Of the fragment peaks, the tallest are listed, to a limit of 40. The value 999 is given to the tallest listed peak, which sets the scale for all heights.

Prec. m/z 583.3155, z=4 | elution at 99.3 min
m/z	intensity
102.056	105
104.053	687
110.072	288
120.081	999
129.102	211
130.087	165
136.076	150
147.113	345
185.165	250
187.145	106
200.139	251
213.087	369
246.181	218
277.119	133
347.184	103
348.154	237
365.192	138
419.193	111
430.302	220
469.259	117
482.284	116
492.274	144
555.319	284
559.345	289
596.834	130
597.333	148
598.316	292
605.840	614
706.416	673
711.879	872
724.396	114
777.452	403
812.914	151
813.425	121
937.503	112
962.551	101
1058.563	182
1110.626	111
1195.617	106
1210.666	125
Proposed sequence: NIHGIRTGLFTPDMAFEAIVK (0.99)
Mods: none
Elemental formula: C106H168N28O29S
Theoretical neutral mass: 2329.2253 Da
Intensity explained: 81%
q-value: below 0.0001
Protein: Dynamin-3 (Dnm3, Q8BZ98)
Organism: Mus musculus
Order taken from the database: N1-H3, G4-L9, P12-D13, A18-I19
Peaks accounted for:
mz,ion
102.06,immonium E
104.05,immonium M
110.07,immonium H
120.08,immonium F
129.10,y1-H2O
130.09,y1-NH3
147.11,y1
200.14,a2
213.09,int PD
246.18,y2
277.12,int FE
347.18,b3-H2O
348.15,int AFE
365.19,b3
419.19,int AFEA
430.30,y4
555.32,b10^2+
559.35,y5
596.83,b11-H2O^2+
597.33,b11-NH3^2+
605.84,b11^2+
706.42,y6
711.88,b13^2+
777.45,y7
812.91,b15^2+
962.55,b9
1210.67,b11

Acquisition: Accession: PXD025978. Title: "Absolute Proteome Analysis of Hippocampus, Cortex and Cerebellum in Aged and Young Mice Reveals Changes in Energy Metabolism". The sample analysed here came from Mus musculus. Sample conditions: strain: C57BL/10J; extract: SDS lysate, MED FASP LysC and trypsin digest. The sample was digested using trypsin. Which instrument and fragmentation? Q Exactive HF and HCD.